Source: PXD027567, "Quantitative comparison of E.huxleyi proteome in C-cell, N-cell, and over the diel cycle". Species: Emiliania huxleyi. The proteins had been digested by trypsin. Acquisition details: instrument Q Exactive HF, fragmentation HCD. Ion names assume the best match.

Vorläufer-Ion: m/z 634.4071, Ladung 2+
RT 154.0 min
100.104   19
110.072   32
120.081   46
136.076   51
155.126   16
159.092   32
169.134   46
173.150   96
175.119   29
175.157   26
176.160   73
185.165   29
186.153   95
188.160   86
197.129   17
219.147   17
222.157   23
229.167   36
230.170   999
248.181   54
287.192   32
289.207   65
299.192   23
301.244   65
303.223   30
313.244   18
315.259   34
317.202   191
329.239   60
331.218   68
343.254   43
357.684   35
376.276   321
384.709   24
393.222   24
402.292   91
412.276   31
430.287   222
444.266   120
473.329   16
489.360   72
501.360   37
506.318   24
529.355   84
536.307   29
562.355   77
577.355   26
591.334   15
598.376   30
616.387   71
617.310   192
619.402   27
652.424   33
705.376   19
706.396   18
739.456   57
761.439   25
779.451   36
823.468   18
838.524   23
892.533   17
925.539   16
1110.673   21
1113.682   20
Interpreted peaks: y1+ 376.276 | y2+ 489.360 | y3+ 652.424 | y4+ 739.456 | y5+ 838.524 | b1+ 317.202 | b2+ 430.287 | b3+ 529.355 | b4+ 616.387 | b5+ 779.451 | b6+ 892.533 | b2-H2O+ 412.276 | b4-H2O+ 598.376 | b5-H2O+ 761.439 | a1+ 289.207 | a2+ 402.292 | a3+ 501.360 | Y immonium 136.076 | cleaved tag 230.170
Match: (tmt)-SLVSYLK(tmt)
P(correct): 99%
Modified residues: a TMT 6/10/11-plex tag on the N-terminus and a TMT 6/10/11-plex tag on K7
Elemental formula: C54[13C]8H104N10[15N]2O15
Calculated mass: 1266.7953 Da
Explained intensity: 57%
Bond coverage: 6 of 6
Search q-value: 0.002
Precursor neutral mass: 1266.800 Da